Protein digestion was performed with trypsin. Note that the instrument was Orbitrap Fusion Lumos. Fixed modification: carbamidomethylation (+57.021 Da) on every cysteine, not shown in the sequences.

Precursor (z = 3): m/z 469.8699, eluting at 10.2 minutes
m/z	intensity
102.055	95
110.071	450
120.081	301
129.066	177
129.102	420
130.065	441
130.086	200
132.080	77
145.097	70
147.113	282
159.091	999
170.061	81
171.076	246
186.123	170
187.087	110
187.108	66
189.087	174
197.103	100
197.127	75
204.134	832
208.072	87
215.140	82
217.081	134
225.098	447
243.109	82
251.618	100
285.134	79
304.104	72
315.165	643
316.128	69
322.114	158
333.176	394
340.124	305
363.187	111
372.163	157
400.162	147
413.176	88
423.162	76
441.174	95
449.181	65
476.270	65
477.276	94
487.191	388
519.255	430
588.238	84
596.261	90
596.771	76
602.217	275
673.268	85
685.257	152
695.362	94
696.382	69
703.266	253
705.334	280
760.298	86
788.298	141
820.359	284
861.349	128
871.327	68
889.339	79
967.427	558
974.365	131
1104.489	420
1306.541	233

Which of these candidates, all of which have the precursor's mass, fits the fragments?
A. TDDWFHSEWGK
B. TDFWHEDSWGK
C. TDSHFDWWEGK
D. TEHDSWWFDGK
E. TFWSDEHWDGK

TDSHFDWWEGK, listed as C. b and y ions that find a matching peak: 7 for A, 5 for B, 15 for C, 3 for D and 3 for E.

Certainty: 0.99
Matched peaks:
- 102.055: E immonium
- 110.071: H immonium
- 120.081: F immonium
- 129.102: y_1-H2O
- 130.086: y_1-NH3
- 147.113: y_1
- 159.091: W immonium
- 186.123: y_2-H2O
- 187.108: y_2-NH3
- 189.087: a_2
- 197.103: internal-SH-CO
- 204.134: y_2
- 217.081: b_2
- 225.098: internal-SH
- 251.618: y_4-NH3++
- 285.134: internal-HF
- 315.165: y_3-H2O
- 316.128: internal-WE
- 322.114: internal-DSH-H2O
- 333.176: y_3
- 340.124: internal-DSH
- 372.163: internal-SHF
- 400.162: internal-HFD
- 413.176: a_4
- 423.162: b_4-H2O
- 441.174: b_4
- 449.181: internal-FDW
- 487.191: internal-DSHF
- 519.255: y_4
- 588.238: b_5
- 596.261: y_9++
- 685.257: b_6-H2O
- 703.266: b_6
- 705.334: y_5
- 820.359: y_6
- 861.349: a_7
- 871.327: b_7-H2O
- 889.339: b_7
- 967.427: y_7
- 1104.489: y_8
- 1306.541: y_10